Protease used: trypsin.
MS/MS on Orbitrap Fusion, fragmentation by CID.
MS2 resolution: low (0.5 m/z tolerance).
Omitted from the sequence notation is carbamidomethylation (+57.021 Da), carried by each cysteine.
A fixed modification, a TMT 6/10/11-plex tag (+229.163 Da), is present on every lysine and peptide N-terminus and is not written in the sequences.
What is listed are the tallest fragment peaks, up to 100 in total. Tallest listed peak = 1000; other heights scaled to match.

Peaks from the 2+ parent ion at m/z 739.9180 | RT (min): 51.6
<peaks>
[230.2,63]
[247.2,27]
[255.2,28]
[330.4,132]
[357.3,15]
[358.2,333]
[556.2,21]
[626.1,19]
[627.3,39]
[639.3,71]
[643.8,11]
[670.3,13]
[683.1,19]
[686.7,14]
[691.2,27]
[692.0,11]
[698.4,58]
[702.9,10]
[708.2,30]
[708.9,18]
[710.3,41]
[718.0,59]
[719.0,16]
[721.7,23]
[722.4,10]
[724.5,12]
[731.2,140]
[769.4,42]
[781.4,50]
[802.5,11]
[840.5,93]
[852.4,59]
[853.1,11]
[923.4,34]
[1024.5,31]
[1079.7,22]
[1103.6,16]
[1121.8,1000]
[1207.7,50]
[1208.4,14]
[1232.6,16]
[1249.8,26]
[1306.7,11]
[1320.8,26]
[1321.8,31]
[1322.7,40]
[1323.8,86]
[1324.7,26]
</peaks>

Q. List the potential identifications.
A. QPTAAAAPAAGAPR [0.99]

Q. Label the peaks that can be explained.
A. 255.2 -> y_2-17, 330.4 -> a_1, 358.2 -> b_1, 556.2 -> b_3, 627.3 -> b_4, 639.3 -> y_7, 698.4 -> b_5, 710.3 -> y_8, 731.2 -> prec-18^2+, 769.4 -> b_6, 781.4 -> y_9, 840.5 -> b_7, 852.4 -> y_10, 923.4 -> y_11, 1024.5 -> y_12, 1079.7 -> b_10, 1121.8 -> y_13, 1207.7 -> b_12

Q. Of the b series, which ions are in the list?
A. b1, b3, b4, b5, b6, b7, b10 and b12.